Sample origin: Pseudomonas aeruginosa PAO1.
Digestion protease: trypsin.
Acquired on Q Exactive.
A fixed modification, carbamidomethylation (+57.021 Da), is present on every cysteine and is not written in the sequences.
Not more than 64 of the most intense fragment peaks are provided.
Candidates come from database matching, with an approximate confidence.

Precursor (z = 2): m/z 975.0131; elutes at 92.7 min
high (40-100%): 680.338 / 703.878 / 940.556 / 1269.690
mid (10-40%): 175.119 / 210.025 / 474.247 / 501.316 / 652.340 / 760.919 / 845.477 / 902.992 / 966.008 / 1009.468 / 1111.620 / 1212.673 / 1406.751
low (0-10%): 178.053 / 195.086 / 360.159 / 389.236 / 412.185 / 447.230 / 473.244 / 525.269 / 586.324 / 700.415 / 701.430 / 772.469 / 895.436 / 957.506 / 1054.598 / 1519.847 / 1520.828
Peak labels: 175.119: y1 +R, 501.316: y4 +NLV, 701.430: y6 +TV, 772.469: y7 +A, 940.556: y9 +PA, 1054.598: y10 +N, 1111.620: y11 +G, 1212.673: y12 +T, 1269.690: y13 +G, 1406.751: y14 +H, 703.878: y14^2, 1519.847: y15 +L, 845.477: y17^2 +GL, 902.992: y18^2 +N[+0.9840], 680.338: b7, 895.436: b10 +GTG, 1009.468: b11 +N, 412.185: b5-H2O, 525.269: b6-H2O, 652.340: a7, 966.008: precursor-H2O^2, 195.086: int. HG
Proposed peptide: GSN[+0.9840]GLLHGTGNPAATVNLVR
Match probability: 98%
Runners-up: -
Theoretical neutral mass: 1948.0126 Da
Error: -0.5 ppm
Backbone bonds with an ion: 13 of 19
Protein: Fe(3+)-pyochelin receptor (fptA, P42512)
Protein's organism: Pseudomonas aeruginosa
Neutral mass: 1948.012 Da